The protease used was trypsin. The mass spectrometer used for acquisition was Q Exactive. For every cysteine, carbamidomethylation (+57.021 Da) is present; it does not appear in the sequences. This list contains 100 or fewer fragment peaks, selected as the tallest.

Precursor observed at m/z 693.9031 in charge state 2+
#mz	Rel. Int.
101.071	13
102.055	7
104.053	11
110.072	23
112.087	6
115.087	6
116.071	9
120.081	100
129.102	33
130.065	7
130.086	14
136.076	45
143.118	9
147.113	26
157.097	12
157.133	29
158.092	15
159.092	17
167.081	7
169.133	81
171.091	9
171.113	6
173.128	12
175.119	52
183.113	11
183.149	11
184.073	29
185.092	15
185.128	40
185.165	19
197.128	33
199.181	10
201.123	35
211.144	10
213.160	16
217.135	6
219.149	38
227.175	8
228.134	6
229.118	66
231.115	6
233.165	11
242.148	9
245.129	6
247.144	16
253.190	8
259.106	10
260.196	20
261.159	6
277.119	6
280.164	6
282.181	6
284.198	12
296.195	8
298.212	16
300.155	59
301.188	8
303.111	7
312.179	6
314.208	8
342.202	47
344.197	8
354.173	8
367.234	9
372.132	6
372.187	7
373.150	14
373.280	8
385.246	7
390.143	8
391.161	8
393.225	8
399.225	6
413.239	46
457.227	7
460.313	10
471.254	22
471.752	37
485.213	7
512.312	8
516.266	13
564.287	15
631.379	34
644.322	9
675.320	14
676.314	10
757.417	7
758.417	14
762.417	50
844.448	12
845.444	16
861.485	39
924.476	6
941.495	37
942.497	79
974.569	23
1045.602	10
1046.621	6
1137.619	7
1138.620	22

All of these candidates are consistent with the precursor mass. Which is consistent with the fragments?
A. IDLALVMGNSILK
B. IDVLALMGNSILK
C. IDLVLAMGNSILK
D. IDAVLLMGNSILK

IDLALVMGNSILK, labeled A. Match counts for b and y ions: 12 for A, 8 for B, 9 for C and 10 for D.

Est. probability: 99%
Peak labels: imm. M (104.05) | y1-H2O (129.10) | y1-NH3 (130.09) | y1 (147.11) | a2 (201.12) | b2 (229.12) | y2 (260.20) | int ALV (284.20) | int LAL (298.21) | int DLA (300.16) | int MGN (303.11) | a3 (314.21) | b3 (342.20) | int LVM (344.20) | int GNSI (372.19) | y3 (373.28) | a4 (385.25) | int MGNS (390.14) | b4 (413.24) | y4 (460.31) | y6 (631.38) | y7 (762.42) | y8 (861.49) | y9 (974.57) | y10 (1045.60)